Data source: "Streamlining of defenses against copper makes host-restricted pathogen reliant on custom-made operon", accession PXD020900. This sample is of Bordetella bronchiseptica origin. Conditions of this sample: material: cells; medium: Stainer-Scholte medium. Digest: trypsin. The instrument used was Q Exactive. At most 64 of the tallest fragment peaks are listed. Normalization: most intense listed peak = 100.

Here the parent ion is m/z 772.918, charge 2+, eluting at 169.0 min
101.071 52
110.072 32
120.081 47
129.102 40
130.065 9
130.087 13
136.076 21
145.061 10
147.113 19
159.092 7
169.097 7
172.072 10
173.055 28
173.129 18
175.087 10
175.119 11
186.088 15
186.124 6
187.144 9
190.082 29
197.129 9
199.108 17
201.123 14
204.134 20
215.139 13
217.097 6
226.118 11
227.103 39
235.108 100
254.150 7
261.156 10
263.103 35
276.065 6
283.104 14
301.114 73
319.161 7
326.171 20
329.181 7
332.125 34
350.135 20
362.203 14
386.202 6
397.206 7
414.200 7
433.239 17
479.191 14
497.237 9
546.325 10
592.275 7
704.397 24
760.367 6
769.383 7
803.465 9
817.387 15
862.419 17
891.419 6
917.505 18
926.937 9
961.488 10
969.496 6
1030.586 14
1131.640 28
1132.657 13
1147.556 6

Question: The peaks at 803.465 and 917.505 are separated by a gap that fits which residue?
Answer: They sit 114.040 apart, and that matches asparagine (N) (residue mass 114.043).

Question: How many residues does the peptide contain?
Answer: The peptide has 15 residues.

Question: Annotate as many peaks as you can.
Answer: 147.113 is y1 +K; 261.156 is y2 +N; 362.203 is y3 +T; 433.239 is y4 +A; 546.325 is y5 +L; 704.397 is y7 +GT; 803.465 is y8 +V; 917.505 is y9 +N; 1030.586 is y10 +L; 1131.640 is y11 +T; 173.055 is b2 +DG; 301.114 is b3 +Q; 414.200 is b4 +I; 129.102 is y1-H2O; 130.087 is y1-NH3; 283.104 is b3-H2O; 497.237 is b5-H2O; 145.061 is a2; 386.202 is a4; 329.181 is int TLN; 101.071 is immonium Q

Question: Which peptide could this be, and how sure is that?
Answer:
* DGQITLNVGTLATNK, very strong, 99%
Probably co-isolated: DFSLASELRPDEHGPALC[Carbamidomethyl]DGK [z=3] - 204.134 is y2; 263.103 is b2; 319.161 is y3; 350.135 is b3; 479.191 is y4; 592.275 is y5; 760.367 is y7; 817.387 is y8